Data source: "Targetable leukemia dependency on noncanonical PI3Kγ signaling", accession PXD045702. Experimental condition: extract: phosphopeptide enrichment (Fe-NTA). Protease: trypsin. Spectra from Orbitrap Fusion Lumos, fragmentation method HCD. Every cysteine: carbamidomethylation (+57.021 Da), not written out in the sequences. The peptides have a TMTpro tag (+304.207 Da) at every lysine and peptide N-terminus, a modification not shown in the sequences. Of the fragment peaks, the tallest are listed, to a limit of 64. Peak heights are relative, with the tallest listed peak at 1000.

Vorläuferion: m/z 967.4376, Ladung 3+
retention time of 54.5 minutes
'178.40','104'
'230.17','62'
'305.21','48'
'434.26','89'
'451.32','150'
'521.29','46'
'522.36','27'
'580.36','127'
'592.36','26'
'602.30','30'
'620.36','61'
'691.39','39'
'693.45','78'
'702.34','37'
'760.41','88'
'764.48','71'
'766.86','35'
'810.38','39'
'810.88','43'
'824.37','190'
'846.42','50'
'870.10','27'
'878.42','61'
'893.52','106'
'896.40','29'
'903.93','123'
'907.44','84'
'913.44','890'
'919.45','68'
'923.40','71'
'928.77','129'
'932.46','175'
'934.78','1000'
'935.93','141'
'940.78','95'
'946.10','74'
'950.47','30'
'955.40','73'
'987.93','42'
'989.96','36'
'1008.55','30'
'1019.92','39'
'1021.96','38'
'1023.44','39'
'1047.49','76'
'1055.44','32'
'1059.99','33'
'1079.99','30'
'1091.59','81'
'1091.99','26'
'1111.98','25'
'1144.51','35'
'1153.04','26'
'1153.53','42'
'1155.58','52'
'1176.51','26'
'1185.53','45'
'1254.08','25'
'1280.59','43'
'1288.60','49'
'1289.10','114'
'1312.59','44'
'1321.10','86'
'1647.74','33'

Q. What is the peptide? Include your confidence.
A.
* ESVAS(ph)GDDRAEEDM(ox)DEAIEK, probability 0.99

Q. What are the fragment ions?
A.
451.32 → y1
580.36 → y2
693.45 → y3
764.48 → y4
893.52 → y5
1008.55 → y6
1155.58 → y7
878.42 → y12²⁺
935.93 → y13²⁺
1021.96 → y15²⁺
434.26 → b1
521.29 → b2
620.36 → b3
691.39 → b4
1091.59 → y7-CH4SO
846.42 → y12-CH4SO²⁺
903.93 → y13-CH4SO²⁺
989.96 → y15-CH4SO²⁺
1091.99 → y17-H3PO4²⁺
760.41 → b5-H3PO4
932.46 → b7-H3PO4
1047.49 → b8-H3PO4
602.30 → b9-H3PO4²⁺
702.34 → b11-H3PO4²⁺
766.86 → b12-H3PO4²⁺
1647.74 → b13-H3PO4
824.37 → b13-H3PO4²⁺
955.40 → b15-H3PO4²⁺
1019.92 → b16-H3PO4²⁺
1055.44 → b17-H3PO4²⁺
1111.98 → b18-H3PO4²⁺
1176.51 → b19-H3PO4²⁺
592.36 → a3
934.78 → precursor-H3PO4³⁺
946.10 → precursor-CH4SO³⁺
305.21 → whole tag

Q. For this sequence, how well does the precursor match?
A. Calculated m/z 967.4382 implies an error of -0.6 ppm.

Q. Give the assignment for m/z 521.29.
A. Peak at m/z 521.29, assigned b2: the first 2 residues (ES), charge 1+.